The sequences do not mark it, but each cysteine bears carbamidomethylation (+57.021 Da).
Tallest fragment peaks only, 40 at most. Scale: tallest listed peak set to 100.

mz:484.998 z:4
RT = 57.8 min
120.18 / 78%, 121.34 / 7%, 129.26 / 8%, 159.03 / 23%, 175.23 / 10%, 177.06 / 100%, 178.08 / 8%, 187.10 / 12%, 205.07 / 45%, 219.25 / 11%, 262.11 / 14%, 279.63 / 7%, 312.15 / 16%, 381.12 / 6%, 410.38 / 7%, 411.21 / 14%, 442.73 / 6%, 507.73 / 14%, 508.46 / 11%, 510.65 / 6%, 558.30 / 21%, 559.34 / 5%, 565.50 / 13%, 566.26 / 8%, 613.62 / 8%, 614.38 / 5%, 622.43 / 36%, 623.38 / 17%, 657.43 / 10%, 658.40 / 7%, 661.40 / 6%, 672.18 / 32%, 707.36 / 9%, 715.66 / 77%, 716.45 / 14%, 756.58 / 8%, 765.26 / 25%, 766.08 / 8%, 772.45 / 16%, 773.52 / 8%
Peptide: GFGFVSVNDGGKDVFVHR
Probability correct: 99%
Modifications: none
Matched intensity: 76%
Bonds covered: 14 of 17
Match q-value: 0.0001
Neutral mass: 1935.963 Da
Annotated peaks: 175.23 (y1), 312.15 (y2), 411.21 (y3), 558.30 (y4), 279.63 (y4++), 657.43 (y5), 772.45 (y6), 507.73 (y9++), 565.50 (y10++), 622.43 (y11++), 672.18 (y12++), 715.66 (y13++), 765.26 (y14++), 205.07 (b2), 262.11 (b3), 187.10 (b2-H2O), 177.06 (a2), 381.12 (a4), 120.18 (immonium F), 559.34 (y4 iso1), 773.52 (y6 iso1)

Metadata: Organism of origin: Methylorubrum extorquens PA1. The sample was digested using trypsin. Instrument: Orbitrap Fusion; fragmentation: HCD. The fragment scans are low resolution (about ±0.5 m/z).